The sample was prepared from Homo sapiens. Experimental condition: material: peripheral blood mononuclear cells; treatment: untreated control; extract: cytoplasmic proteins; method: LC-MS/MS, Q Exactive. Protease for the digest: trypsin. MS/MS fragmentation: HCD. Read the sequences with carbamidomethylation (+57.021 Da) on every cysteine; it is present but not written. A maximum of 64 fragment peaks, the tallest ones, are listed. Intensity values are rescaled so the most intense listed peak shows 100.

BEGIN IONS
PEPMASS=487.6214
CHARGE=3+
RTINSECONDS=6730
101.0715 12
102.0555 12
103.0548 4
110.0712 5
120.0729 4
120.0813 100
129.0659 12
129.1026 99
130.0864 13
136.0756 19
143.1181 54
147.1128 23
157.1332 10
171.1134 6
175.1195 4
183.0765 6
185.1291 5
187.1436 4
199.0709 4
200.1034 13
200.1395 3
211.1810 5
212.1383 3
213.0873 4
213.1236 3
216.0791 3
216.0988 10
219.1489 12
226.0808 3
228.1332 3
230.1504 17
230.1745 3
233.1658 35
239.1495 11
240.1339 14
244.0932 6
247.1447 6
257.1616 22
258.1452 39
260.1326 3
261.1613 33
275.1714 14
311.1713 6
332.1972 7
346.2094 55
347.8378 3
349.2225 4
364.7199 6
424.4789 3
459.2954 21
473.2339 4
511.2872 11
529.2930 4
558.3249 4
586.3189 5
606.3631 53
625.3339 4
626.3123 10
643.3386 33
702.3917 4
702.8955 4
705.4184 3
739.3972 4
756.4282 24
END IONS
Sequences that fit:
  GLTKENLVFLAQK, high, 99%
PTMs: none
Chemical formula: C67H113N17O19
Calculated mass: 1459.8399 Da
Share of listed intensity explained: 84%
Observed mass: 1459.842 Da
Ion assignments:
mz,ion
101.0715,immonium Q
102.0555,immonium E
120.0813,immonium F
129.1026,y1-H2O
130.0864,y1-NH3
143.1181,a2
147.1128,y1
157.1332,int. LA-CO
171.1134,b2
185.1291,int. LA
200.1034,int. AQ
200.1395,int. NL-CO
216.0988,int. EN-CO
219.1489,int. VF-CO
226.0808,int. EN-H2O
228.1332,int. NL
230.1504,y4²⁺
233.1658,int. FL-CO
244.0932,int. EN
247.1447,int. VF
257.1616,y2-H2O
258.1452,y2-NH3
261.1613,int. FL
275.1714,y2
332.1972,int. FLA
346.2094,y3
459.2954,y4
473.2339,int. TKEN
511.2872,b5-H2O
529.2930,b5
558.3249,b10²⁺
606.3631,y5
625.3339,b6-H2O
626.3123,b6-NH3
643.3386,b6
705.4184,y6
739.3972,b7-NH3
756.4282,b7